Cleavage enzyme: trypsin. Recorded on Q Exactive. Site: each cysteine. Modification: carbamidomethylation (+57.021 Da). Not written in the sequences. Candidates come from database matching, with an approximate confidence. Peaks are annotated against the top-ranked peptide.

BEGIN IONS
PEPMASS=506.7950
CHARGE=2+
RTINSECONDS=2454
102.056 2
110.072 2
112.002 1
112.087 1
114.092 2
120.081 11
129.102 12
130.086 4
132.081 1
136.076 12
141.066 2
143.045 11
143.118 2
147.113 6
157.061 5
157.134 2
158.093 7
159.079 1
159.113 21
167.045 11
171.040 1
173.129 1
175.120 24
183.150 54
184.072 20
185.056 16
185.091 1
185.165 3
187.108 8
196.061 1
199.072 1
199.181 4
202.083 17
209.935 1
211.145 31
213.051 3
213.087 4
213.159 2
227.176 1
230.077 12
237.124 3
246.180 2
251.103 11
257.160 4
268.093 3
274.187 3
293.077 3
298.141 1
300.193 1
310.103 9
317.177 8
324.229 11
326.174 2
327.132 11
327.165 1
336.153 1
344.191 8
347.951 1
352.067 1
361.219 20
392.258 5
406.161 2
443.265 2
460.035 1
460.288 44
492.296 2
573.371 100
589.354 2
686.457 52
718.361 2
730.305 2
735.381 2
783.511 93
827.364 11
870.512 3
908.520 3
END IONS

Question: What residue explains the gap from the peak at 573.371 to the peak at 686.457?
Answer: The peaks are 113.086 apart, matching leucine or isoleucine (L/I) with residue mass 113.084.

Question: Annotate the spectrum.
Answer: imm(R-17) (112.087); y1-17 (158.093); internal-VS-28 (159.113); y1 (175.120); internal-PL-28 (183.150); internal-DP-28 (185.091); internal-LV-28 (185.165); internal-VS (187.108); internal-LL-28 (199.181); a2 (202.083); internal-PL (211.145); b2-17 (213.051); internal-DP (213.087); internal-LV (213.159); internal-LL (227.176); b2 (230.077); y2-17 (257.160); y2 (274.187); internal-LVS (300.193); b3-17 (310.103); internal-PLL (324.229); internal-DPL (326.174); b3 (327.132); y3-17 (344.191); y3 (361.219); y7(2+) (392.258); y4-17 (443.265); y4 (460.288); y5 (573.371); y6 (686.457); y7 (783.511)

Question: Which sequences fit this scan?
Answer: NDPLLVSVR
Chance of being right: 99%
Also possible: none found

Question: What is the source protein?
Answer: Pyruvate, phosphate dikinase (HNP76_002719, A0A7W8GBH3, Treponema ruminis), residues 91 to 99; the same sequence is also encoded elsewhere (other genes: 2).

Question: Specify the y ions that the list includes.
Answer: y1, y2, y3, y4, y5, y6 and y7.